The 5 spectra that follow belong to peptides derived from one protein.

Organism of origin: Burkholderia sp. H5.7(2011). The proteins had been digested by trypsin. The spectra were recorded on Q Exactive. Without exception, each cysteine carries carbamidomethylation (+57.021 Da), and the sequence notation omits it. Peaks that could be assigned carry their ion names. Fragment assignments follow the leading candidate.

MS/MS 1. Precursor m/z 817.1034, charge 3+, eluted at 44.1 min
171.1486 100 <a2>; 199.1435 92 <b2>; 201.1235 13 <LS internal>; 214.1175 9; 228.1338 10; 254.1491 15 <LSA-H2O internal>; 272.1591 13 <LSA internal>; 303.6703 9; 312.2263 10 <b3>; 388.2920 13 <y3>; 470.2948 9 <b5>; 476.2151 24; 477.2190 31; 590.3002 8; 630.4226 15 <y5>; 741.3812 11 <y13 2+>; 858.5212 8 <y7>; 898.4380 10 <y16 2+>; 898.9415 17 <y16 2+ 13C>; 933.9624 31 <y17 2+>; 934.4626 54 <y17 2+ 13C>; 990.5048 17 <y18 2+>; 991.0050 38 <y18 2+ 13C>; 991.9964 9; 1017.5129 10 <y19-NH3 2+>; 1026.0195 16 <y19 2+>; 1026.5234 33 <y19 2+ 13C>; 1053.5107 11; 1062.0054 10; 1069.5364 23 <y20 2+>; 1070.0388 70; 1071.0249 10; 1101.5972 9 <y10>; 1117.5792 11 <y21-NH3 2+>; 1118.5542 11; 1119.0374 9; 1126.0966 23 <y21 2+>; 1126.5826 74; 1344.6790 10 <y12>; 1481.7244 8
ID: VVLSAIANAEHNEGADIDELKIK
Probability: 99%
Could also be: none

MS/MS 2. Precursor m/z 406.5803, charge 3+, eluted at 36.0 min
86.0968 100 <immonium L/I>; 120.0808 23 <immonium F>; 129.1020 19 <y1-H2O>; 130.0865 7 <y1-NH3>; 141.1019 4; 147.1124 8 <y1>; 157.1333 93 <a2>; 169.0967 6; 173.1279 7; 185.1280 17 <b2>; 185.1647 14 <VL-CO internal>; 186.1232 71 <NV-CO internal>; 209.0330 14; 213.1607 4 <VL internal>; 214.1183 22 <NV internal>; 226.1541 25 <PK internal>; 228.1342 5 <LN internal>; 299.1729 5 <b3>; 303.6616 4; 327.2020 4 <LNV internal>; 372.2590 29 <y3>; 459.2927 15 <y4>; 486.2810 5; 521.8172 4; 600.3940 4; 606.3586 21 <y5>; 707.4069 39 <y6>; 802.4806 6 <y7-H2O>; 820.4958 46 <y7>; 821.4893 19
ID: ALNVLTFSPKK
Probability: 99%
Could also be: none

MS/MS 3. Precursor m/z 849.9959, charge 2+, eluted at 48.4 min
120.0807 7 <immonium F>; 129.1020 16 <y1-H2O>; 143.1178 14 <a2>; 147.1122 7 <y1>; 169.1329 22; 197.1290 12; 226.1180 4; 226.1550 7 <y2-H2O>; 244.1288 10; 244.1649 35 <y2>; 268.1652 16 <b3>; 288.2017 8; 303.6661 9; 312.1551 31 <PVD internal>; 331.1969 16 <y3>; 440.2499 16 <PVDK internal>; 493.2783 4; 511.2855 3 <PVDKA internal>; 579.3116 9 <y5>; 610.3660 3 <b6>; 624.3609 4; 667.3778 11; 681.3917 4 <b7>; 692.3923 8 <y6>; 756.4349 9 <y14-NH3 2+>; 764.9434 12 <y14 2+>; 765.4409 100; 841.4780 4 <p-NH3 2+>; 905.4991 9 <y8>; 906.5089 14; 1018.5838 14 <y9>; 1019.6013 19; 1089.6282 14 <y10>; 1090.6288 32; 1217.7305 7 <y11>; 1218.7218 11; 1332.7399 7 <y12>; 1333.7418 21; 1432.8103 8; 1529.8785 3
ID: GLPVDKALNVLTFSPK
Probability: 99%
Could also be: none

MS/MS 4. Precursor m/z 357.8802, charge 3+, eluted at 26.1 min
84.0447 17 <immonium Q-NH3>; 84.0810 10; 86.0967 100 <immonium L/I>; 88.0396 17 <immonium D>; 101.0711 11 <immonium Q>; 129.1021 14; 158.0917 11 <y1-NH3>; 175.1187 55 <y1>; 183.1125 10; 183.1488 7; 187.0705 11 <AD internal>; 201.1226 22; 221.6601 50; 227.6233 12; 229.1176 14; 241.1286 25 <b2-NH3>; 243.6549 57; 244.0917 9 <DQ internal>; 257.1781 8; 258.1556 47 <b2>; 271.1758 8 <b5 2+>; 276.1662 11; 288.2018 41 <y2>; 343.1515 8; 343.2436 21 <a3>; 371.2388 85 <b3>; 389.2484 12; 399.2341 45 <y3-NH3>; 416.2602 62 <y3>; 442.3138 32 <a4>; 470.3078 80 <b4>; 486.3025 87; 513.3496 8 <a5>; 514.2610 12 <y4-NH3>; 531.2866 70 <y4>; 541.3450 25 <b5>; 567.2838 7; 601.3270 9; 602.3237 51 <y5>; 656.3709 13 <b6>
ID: TRLVADQIR
Probability: 99%
Could also be: none

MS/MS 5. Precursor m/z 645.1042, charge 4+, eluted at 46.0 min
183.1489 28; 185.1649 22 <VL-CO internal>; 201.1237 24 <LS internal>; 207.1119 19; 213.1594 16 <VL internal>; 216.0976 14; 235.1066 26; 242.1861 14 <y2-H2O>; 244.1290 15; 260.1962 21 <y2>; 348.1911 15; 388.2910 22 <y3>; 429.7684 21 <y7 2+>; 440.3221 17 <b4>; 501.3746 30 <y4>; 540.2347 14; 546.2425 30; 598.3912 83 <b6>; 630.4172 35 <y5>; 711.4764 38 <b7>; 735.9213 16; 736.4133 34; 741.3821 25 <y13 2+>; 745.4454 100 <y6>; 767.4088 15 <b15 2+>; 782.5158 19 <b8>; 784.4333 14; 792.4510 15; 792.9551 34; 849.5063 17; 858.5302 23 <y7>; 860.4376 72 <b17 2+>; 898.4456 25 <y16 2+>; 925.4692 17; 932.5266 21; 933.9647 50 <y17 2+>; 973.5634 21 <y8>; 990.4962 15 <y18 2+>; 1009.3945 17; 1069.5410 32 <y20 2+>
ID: KVVLSAIANAEHNEGADIDELKIK
Probability: 99%
Could also be: none

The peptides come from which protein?
Large ribosomal subunit protein uL22 (rplV, A0A081V0Y1, Burkholderia cepacia).

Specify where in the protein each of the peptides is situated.
TRLVADQIR (17-25), GLPVDKALNVLTFSPK (26-41), ALNVLTFSPKK (32-42), KVVLSAIANAEHNEGADIDELKIK (49-72), VVLSAIANAEHNEGADIDELKIK (50-72).

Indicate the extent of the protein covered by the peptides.
46% of the protein: 50 of 109 residues.